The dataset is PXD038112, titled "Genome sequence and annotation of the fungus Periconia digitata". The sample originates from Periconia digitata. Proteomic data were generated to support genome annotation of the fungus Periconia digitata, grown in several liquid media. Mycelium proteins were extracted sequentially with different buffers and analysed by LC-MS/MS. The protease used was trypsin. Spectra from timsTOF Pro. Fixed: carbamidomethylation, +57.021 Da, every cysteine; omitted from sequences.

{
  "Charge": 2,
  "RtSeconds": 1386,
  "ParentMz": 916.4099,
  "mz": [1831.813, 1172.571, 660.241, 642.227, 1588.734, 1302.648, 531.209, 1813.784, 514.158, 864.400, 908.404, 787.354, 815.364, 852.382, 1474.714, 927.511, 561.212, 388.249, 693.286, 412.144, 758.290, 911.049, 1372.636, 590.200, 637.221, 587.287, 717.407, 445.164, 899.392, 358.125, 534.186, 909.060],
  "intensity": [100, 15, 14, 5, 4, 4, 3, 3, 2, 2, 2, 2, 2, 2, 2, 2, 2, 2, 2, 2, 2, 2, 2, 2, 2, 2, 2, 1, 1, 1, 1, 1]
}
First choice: GADDTAEPDEGGLSELQK [0.90]
Modified residues: none
Elemental formula: C74H118N20O34
Matched intensity: 80%
Bonds covered: 7 of 17
Source protein: Histone chaperone RTT106/FACT complex subunit SPT16-like middle domain-containing protein (PDIGIT_LOCUS11440, A0A9W4UPA3)
Location: 345-362
Organism: Periconia digitata
Neutral mass: 1830.805 Da
Order taken from the database: G1-A2, D4-T5, P8-G12, L13-E15, L16-K18
Peaks accounted for:
388.249: y3
717.407: y6
1172.571: y11
1372.636: y13
1588.734: y15
852.382: y16(2+)
531.209: b6
660.241: b7
587.287: y5-17
642.227: b7-18
1831.813: precursor